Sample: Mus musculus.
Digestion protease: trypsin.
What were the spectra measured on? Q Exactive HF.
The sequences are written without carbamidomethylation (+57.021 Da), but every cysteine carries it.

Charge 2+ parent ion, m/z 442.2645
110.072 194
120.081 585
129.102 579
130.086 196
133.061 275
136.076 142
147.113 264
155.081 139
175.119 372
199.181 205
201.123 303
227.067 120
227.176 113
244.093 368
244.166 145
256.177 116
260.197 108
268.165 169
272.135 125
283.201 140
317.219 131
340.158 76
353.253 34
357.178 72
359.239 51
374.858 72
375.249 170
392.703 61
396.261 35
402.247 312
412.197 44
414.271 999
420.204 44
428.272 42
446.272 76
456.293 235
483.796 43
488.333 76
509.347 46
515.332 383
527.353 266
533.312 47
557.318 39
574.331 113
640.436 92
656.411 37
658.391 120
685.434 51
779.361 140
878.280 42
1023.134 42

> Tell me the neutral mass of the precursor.
882.514 Da, where the mass equals 2 times (m/z − 1.00728).

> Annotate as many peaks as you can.
y1-H2O 129.102, y1-NH3 130.086, y1 147.113, b2-NH3 227.067, b2 244.093, y2 260.197, int. IPG 268.165, y3 317.219, b3 357.178, y4-H2O 396.261, y4 414.271, y5 527.353, y6 640.436

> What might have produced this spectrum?
DQLIPGLK [almost certain]

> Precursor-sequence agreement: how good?
Error in ppm: -3.4 (calculated m/z 442.2660).